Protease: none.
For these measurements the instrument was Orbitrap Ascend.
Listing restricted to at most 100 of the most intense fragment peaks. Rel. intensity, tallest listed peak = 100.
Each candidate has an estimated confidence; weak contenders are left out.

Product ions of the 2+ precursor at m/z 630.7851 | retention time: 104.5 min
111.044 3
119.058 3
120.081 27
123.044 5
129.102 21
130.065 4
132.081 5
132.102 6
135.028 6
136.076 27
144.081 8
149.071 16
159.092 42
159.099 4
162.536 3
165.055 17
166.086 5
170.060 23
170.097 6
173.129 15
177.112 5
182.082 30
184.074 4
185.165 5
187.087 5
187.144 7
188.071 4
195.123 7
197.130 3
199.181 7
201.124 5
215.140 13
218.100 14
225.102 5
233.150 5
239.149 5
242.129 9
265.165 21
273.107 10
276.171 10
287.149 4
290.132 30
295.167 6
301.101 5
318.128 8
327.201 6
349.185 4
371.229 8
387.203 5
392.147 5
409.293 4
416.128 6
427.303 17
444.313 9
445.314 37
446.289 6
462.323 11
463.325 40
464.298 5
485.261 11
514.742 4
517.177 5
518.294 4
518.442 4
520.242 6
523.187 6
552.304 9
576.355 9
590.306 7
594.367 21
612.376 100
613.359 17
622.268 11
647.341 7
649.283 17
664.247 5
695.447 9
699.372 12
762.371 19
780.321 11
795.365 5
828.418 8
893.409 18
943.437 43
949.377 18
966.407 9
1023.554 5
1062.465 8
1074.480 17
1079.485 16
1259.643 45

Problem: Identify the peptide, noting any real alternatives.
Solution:
* WMDEFKELY: 0.99

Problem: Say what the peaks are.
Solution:
m/z 182.082: y1
m/z 295.167: y2
m/z 552.304: y4
m/z 699.372: y5
m/z 828.418: y6
m/z 943.437: y7
m/z 1074.480: y8
m/z 318.128: b2
m/z 966.407: b7
m/z 1079.485: b8
m/z 949.377: b7-17
m/z 1062.465: b8-17
m/z 290.132: a2
m/z 622.268: p-17(2+)
m/z 371.229: int(KEL)
m/z 392.147: int(DEF)
m/z 520.242: int(DEFK)
m/z 523.187: int(MDEF)
m/z 120.081: F immonium
m/z 136.076: Y immonium
m/z 159.092: W immonium

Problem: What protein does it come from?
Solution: Polypeptide N-acetylgalactosaminyltransferase 12 (GALNT12, Q8IXK2), residues 387 to 395.